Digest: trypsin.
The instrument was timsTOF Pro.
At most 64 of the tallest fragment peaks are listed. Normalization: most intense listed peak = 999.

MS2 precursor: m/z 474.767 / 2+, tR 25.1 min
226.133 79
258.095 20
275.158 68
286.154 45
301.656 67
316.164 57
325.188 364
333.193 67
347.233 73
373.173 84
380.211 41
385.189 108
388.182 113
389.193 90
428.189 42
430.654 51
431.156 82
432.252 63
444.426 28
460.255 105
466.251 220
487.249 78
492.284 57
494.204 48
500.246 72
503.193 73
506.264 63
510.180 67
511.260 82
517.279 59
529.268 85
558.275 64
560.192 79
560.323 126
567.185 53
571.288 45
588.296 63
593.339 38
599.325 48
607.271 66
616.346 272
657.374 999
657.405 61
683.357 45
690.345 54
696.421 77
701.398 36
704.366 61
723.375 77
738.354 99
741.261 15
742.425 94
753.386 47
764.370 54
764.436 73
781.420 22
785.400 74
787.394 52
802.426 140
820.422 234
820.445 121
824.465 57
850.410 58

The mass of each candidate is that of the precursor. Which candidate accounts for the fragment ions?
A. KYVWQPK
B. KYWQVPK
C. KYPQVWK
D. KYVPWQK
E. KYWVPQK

Best fit: C
b and y ions matched: 3 for A, 3 for B, 7 for C, 3 for D and 3 for E.

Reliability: very strong, 99%
Annotation: 316.164: y2-NH3, 325.188: internal-PQV, 333.193: y2, 466.251: p-NH3^2, 500.246: b4-NH3, 517.279: b4, 560.323: y4, 599.325: b5-NH3, 616.346: b5, 657.374: y5, 785.400: b6-NH3, 802.426: b6, 820.445: y6